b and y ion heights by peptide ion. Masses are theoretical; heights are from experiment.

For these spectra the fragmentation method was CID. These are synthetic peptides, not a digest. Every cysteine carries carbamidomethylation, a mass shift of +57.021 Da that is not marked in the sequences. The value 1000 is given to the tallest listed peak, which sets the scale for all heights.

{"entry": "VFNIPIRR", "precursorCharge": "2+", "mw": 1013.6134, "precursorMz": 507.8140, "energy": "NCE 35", "mass": [175.119,247.144,271.182,327.724,331.220,361.187,384.746,420.758,444.304,458.280,474.271,541.357,571.324,654.441,684.408,768.484,840.509,915.552], "i": [382,253,176,120,28,804,335,30,41,330,135,1000,18,72,6,144,561,15], "ann": ["y1","b2","y4++","y5++","y2","b3","y6++","b7++","y3","y7++","b4","y4","b5","y5","b6","y6","b7","y7"]}

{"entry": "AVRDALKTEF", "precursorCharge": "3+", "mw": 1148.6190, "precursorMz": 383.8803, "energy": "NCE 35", "mass": [164.111,166.086,171.113,221.624,257.143,262.639,295.129,313.685,319.181,327.214,354.700,377.732,396.177,412.213,428.256,442.241,490.264,492.777,513.278,524.271,539.798,626.362,637.356,708.393,754.457,823.420,855.505], "i": [1,204,15,26,40,3,4,92,54,19,10,118,7,2,15,21,89,1000,43,119,18,32,38,8,4,1,1], "ann": ["b3++","y1","b2","b4++","b5++","y4++","y2","b6++","y5++","b3","y6++","b7++","y3","y7++","b8++","b4","y8++","b9++","b5","y4","y9++","b6","y5","y6","b7","y7","b8"]}

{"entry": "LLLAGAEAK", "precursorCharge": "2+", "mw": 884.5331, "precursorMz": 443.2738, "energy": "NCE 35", "mass": [147.113,218.150,227.175,238.129,330.190,340.259,347.193,386.732,411.297,418.230,468.318,475.251,539.355,546.288,659.372,668.398,739.435,772.456], "i": [3,19,389,1,54,116,8,8,108,16,8,228,7,276,1000,21,9,26], "ann": ["y1","y2","b2","y5++","y7++","b3","y3","y8++","b4","y4","b5","y5","b6","y6","y7","b7","b8","y8"]}

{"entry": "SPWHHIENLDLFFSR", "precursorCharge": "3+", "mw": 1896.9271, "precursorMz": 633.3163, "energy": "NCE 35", "mass": [185.092,205.113,262.151,278.648,323.148,335.190,371.171,379.690,409.219,444.212,449.245,501.233,506.267,508.230,556.288,557.775,570.788,615.289,627.330,645.289,669.372,671.831,695.859,745.365,758.373,764.389,784.399,818.899,857.428,862.415,887.416,897.483,1001.459,1011.526,1114.543,1140.568,1229.570,1253.652,1342.654,1390.711,1489.722], "i": [7,1,35,15,10,13,28,44,315,199,15,308,16,26,629,562,27,1000,48,82,435,562,35,174,80,134,631,37,186,36,61,110,34,147,13,46,19,11,8,5,1], "ann": ["b2","y3++","y2","y4++","b5++","y5++","b3","b6++","y3","b7++","y7++","b8++","y8++","b4","y4","b9++","y9++","b10++","y10++","b5","y5","b11++","y11++","b12++","b6","y12++","y6","b13++","y13++","b14++","b7","y7","b8","y8","b9","y9","b10","y10","b11","y11","b12"]}

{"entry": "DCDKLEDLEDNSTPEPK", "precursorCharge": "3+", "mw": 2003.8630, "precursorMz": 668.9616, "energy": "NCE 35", "mass": [244.166,260.097,276.065,286.158,316.639,373.208,381.160,386.695,391.092,438.674,444.209,470.261,495.216,508.730,519.187,559.737,565.272,571.309,617.251,622.786,632.271,658.341,674.272,687.307,717.788,743.849,761.313,768.312,772.384,807.896,816.838,865.410,876.340,881.360,887.411,929.886,945.425,989.424,1016.453,1118.467,1129.537,1233.494,1244.564,1434.569,1535.617], "i": [417,5,43,31,23,52,27,42,46,73,91,1000,391,127,144,879,111,479,370,149,178,501,73,33,528,96,302,666,271,33,180,257,334,818,580,81,20,280,187,147,7,45,11,8,16], "ann": ["y2","b4++","b2","y5++","b5++","y3","b6++","y7++","b3","b7++","y8++","y4","b8++","y9++","b4","b9++","y10++","y5","b10++","y11++","b5","y6","b11++","y12++","b12++","y13++","b6","b13++","y7","y14++","b14++","y15++","b7","b15++","y8","b16++","y16++","b8","y9","b9","y10","b10","y11","b12","b13"]}

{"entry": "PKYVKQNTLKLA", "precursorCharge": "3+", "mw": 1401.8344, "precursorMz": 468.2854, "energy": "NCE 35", "mass": [166.121,195.113,203.139,222.663,226.155,273.186,308.694,330.208,331.234,372.724,389.218,394.237,429.745,444.318,458.285,480.269,488.287,507.819,536.811,545.366,589.351,600.859,616.382,653.398,657.401,659.409,744.440,787.467,858.483,915.562,959.531,1014.631,1072.615,1177.694], "i": [1,1,47,1,113,4,17,1,35,37,48,27,71,97,60,12,55,84,51,136,1000,153,38,187,66,38,3,17,1,12,2,1,17,1], "ann": ["y3++","b3++","y2","y4++","b2","y5++","b5++","y6++","y3","b6++","b3","y7++","b7++","y4","y8++","b8++","b4","y9++","b9++","y5","y10++","b10++","b5","y11++","b11++","y6","b6","y7","b7","y8","b8","y9","b9","y10"]}

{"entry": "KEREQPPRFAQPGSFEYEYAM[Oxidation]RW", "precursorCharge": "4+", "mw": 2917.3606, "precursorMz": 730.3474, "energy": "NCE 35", "mass": [205.097,256.805,258.145,272.148,336.177,341.189,361.198,371.671,390.212,414.246,433.230,436.192,456.577,488.928,507.936,508.234,511.281,517.724,536.946,543.289,579.271,582.245,585.969,620.333,628.983,655.779,671.347,683.338,684.363,685.312,699.295,742.334,750.014,761.400,768.400,776.332,780.706,792.700,804.916,840.362,853.397,865.453,871.377,878.450,887.748,930.763,942.971,949.414,1021.554,1024.503,1027.465,1034.440,1124.518,1163.483,1168.622,1170.556,1188.547,1239.659,1279.592,1310.551,1395.640,1397.583,1454.604], "i": [5,1,5,2,3,11,110,86,9,13,8,16,26,12,317,317,12,98,94,25,304,59,95,93,1000,125,37,785,510,81,130,371,20,141,4,51,768,18,746,17,437,23,244,225,46,56,603,13,33,144,15,182,3,43,5,4,2,5,1,5,4,4,1], "ann": ["y1","b6+++","b2","b4++","b5++","b8+++","y2","y5++","b9+++","b3","b7++","y6++","b11+++","b12+++","b13+++","y3","b8++","y7++","b14+++","b4","y4","y8++","b15+++","b10++","b16+++","y9++","b5","b17+++","b11++","y16+++","y10++","y5","y18+++","b13++","b6","y12++","b19+++","y19+++","b14++","y13++","b21+++","b7","y6","b15++","y21+++","y22+++","b16++","y15++","b8","b17++","y16++","y7","y18++","y8","b9","b19++","y19++","b10","b21++","y9","y22++","y10","y11"]}

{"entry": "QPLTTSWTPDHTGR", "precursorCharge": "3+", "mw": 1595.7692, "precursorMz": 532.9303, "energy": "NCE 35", "mass": [167.098,175.119,226.119,232.140,235.627,293.141,333.188,339.203,341.667,392.191,440.250,470.247,485.230,541.298,579.270,585.274,628.330,629.794,682.327,683.325,686.336,711.836,783.374,814.409,915.457,969.454], "i": [2,28,20,4,55,11,58,12,622,779,31,46,467,14,1000,19,8,780,302,105,410,20,74,8,8,5], "ann": ["y3++","y1","b2","y2","y4++","y5++","y3","b3","y6++","y7++","b4","y4","y8++","b5","y10++","y5","b6","y11++","y6","b12++","y12++","b13++","y7","b7","b8","y8"]}

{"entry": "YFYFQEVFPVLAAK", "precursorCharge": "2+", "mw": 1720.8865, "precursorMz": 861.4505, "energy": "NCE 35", "mass": [289.187,311.139,373.234,402.271,474.202,487.289,501.340,551.319,598.392,621.271,624.853,706.385,745.461,749.329,779.919,844.529,878.372,973.572,977.440,1101.630,1124.509,1221.562,1248.699,1320.630,1411.762,1433.714,1504.751,1558.830,1575.788], "i": [53,143,3,67,211,11,19,66,505,87,29,186,1000,152,46,563,115,586,306,512,349,14,435,80,167,132,109,5,60], "ann": ["y3","b2","y7++","y4","b3","y9++","y5","y10++","y6","b4","y11++","y12++","y7","b5","y13++","y8","b6","y9","b7","y10","b8","b9","y11","b10","y12","b11","b12","y13","b13"]}

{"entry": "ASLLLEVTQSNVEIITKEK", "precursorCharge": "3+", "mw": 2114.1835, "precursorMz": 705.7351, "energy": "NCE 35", "mass": [253.153,272.160,276.155,366.237,385.245,404.250,430.758,480.292,498.329,505.298,537.314,580.830,618.382,627.371,644.859,695.383,726.440,731.466,744.917,809.438,827.487,860.509,865.980,920.525,922.522,955.546,959.577,985.046,1022.580,1042.578,1073.620,1156.621,1160.652,1255.689,1288.711,1384.732], "i": [1,30,3,5,72,3,5,48,69,8,17,57,16,49,127,202,28,1,270,837,29,6,1000,5,397,14,6,12,9,14,2,1,1,3,1,1], "ann": ["y4++","b3","y2","y6++","b4","y3","y7++","y8++","b5","y4","y9++","y10++","y5","b6","y11++","y12++","b7","y6","y13++","y14++","b8","y7","y15++","b17++","y16++","b9","y8","b18++","y18++","b10","y9","b11","y10","b12","y11","b13"]}